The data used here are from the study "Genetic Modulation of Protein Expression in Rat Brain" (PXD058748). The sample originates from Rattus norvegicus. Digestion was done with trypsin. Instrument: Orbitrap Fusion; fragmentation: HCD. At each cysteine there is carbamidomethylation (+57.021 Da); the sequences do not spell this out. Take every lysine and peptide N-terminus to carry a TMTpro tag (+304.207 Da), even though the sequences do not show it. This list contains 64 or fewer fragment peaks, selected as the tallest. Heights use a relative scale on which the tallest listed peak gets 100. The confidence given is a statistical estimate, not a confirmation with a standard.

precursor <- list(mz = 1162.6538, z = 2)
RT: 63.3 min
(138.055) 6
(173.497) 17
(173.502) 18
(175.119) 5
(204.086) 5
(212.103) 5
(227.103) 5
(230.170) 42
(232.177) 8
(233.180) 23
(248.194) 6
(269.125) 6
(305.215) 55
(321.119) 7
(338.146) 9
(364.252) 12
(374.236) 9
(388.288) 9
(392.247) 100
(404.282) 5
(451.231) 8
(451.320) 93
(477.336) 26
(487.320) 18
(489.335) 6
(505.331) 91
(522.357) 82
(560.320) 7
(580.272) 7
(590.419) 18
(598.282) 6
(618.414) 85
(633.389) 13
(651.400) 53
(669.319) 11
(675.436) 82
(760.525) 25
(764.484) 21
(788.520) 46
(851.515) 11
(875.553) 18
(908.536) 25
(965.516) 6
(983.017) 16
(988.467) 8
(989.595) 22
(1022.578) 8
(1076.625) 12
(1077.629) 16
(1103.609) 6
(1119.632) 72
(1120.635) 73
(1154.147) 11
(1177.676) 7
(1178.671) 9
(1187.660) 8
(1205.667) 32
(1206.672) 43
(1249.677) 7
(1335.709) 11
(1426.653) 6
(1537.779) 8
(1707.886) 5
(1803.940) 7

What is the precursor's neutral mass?
Taking the proton mass 1.00728 off the m/z and then multiplying by 2 gives 2323.293 Da.

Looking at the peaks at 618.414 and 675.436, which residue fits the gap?
The step is 57.022; glycine (G) has residue mass 57.021 and matches it.

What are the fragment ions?
y1 +K = 451.320, y2 +A = 522.357, y3 +E = 651.400, y4 +I = 764.484, y5 +S = 851.515, y6 +G = 908.536, y7 +N = 1022.578, y8 +P = 1119.632, y8²⁺ = 560.320, y10 +SE = 1335.709, b1 +S = 392.247, b2 +L = 505.331, b3 +L = 618.414, b4 +G = 675.436, b5 +L = 788.520, b6 +S = 875.553, b7 +N = 989.595, b8 +S = 1076.625, b9 +E = 1205.667, y3-H2O = 633.389, b2-H2O = 487.320, b9-H2O = 1187.660, a1 = 364.252, a2 = 477.336, a3 = 590.419, a5 = 760.525, a9 = 1177.676, parent-NH3²⁺ = 1154.147, PN internal = 212.103, EP internal = 227.103, PNG internal = 269.125, PNGSIE internal = 598.282, whole tag = 305.215, b8 M+1 = 1077.629, y8 M+1 = 1120.635, a9 M+1 = 1178.671, b9 M+1 = 1206.672

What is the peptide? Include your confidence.
SLLGLSNSEPNGSIEAK
ID confidence: near certain, 99%

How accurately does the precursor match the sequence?
The expected m/z is 1162.6513, making the error +2.2 ppm.

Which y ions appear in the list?
y1, y2, y3, y4, y5, y6, y7, y8 and y10.

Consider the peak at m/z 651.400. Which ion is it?
The signal at m/z 651.400 corresponds to y3, namely the last 3 residues (EAK), charge 1+.